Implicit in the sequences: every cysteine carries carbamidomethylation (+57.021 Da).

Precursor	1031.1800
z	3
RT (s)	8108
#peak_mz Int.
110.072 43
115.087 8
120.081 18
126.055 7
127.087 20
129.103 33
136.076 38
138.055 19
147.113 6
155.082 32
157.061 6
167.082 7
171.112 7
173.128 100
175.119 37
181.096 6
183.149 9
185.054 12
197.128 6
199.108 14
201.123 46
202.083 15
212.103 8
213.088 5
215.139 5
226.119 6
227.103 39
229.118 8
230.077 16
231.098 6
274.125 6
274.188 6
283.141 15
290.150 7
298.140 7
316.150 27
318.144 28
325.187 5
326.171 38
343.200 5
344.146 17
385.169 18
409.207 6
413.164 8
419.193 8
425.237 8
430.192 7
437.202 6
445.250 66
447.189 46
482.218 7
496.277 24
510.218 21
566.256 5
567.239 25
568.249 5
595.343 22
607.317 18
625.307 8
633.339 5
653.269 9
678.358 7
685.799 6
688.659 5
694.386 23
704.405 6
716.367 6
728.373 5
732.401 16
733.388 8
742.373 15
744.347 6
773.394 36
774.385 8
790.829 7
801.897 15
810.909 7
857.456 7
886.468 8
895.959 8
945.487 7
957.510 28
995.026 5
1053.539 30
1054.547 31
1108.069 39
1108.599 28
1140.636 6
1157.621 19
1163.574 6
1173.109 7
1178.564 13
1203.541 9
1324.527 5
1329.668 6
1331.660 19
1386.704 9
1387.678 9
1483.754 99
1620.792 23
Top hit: SIDNPGYEPEVVAVHPGGDTVAIGGVDGNVR as its M+1 isotope
Match confidence: very likely
Competing matches: none close
Mods: none
Molecular formula: C133H208N38O47
Theoretical neutral mass: 3089.5054 Da
Bond coverage: 19 of 30
From protein: WD repeat-containing protein 1 (WDR1, O75083)
Position in protein: 440-470
Ions assigned: {"110.07": "imm(H)", "127.09": "int. PG-CO", "136.08": "imm(Y)", "155.08": "int. PG", "171.11": "int. VA", "173.13": "a2", "175.12": "y1", "199.11": "int. EP-CO", "201.12": "b2", "202.08": "int. DN-CO", "212.10": "int. NP", "227.10": "int. EP", "229.12": "int. ID", "230.08": "int. DN", "274.19": "y2", "298.14": "b3-H2O", "316.15": "b3", "318.14": "int. PGY", "326.17": "int. PEV", "413.16": "b4-NH3", "425.24": "int. PEVV", "430.19": "b4", "445.25": "y4", "447.19": "int. PGYE", "496.28": "int. PEVVA", "510.22": "b5-NH3", "566.26": "b6-H2O", "567.24": "b6-NH3", "595.34": "int. PEVVAV", "716.37": "y7", "733.39": "y16-H2O++", "742.37": "y16++", "773.39": "y8", "801.90": "y17-H2O++", "810.91": "y17++", "886.47": "y9", "895.96": "y19++", "945.49": "y20++", "957.51": "y10", "995.03": "y21++", "1108.07": "y23++", "1157.62": "y12", "1163.57": "y24-H2O++", "1329.67": "y14", "1386.70": "y15", "1483.75": "y16", "1620.79": "y17"}

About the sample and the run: The sample was prepared from Homo sapiens. The sample: material: peripheral blood mononuclear cells; treatment: untreated control; extract: nuclear proteins; method: Q Exactive LC-MS/MS. Which fragmentation method? HCD.